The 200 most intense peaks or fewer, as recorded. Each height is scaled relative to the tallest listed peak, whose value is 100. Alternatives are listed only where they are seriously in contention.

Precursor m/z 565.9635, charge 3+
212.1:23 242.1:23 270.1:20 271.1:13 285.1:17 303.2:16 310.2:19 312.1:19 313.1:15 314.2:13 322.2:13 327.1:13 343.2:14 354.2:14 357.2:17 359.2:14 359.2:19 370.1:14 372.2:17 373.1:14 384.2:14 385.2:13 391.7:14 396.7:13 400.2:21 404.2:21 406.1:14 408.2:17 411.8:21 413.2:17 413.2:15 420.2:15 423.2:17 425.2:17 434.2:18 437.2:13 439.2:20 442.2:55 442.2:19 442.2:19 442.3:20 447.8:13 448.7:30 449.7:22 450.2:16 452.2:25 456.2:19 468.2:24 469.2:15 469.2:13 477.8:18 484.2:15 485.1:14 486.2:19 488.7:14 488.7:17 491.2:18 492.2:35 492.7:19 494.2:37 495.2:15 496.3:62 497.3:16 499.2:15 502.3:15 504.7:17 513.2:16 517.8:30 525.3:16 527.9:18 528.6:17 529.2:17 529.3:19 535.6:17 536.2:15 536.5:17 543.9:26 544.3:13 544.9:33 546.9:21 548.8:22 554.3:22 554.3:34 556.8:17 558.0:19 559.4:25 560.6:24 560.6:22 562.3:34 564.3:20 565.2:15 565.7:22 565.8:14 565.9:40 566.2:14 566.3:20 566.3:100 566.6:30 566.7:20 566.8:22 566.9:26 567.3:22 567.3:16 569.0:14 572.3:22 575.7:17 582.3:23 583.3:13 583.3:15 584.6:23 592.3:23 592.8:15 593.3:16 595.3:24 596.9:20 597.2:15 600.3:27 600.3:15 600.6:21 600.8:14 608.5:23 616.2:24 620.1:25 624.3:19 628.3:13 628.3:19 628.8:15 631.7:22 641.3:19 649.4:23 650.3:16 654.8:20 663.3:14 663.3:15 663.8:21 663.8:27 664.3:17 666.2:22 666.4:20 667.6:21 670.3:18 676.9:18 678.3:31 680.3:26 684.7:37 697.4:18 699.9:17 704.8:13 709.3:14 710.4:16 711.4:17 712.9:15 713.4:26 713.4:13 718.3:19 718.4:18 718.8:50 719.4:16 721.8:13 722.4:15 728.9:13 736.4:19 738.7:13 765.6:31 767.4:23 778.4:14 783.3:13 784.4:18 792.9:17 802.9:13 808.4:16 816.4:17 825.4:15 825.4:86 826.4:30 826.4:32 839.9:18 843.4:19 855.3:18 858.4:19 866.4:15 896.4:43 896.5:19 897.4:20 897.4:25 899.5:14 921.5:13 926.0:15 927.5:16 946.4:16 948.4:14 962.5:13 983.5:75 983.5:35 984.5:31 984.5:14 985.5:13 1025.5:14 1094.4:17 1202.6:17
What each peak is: 825.4 (y(7)); 983.5 (y(9)); 496.3 (y(4)); 442.2 (b(3)); 896.4 (y(8)); 494.2 (b(9)++); 492.2 (y(9)++); 448.7 (y(8)++); 826.4 (y(7) isotope); 600.3 (b(5)); 663.8 (y(13)++); 713.4 (b(6)); 595.3 (y(5)); 548.8 (y(10)++); 359.2 (y(3)); 497.3 (y(4) isotope); 710.4 (y(6)); 513.2 (b(4)); 343.2 (a(2)); 600.8 (b(11)++); 704.8 (b(13)++)
Sequence: K[+114.0429]QAASISADDVHALR
Posterior probability: 0.99
Calculated mass: 1694.8700 Da
Bond coverage: 12 of 14
Observed mass: 1694.869 Da
Stretches of unproven order: K1-Q2, L14-R15

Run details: Sample species: Euglena gracilis. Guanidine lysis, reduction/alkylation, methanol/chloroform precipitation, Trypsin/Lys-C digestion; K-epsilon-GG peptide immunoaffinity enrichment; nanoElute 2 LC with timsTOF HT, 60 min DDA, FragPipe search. Sample conditions: strain: NIES-48; material: cells; treatment: aerobic; medium: nitrogen-free modified Cramer-Myers medium pH 3.5; extract: K-epsilon-GG ubiquitin remnant peptide enrichment; method: timsTOF HT, 60 min gradient, DDA. Protein cleavage by trypsin. Fragments were measured at unit resolution, so match them within 0.5 m/z.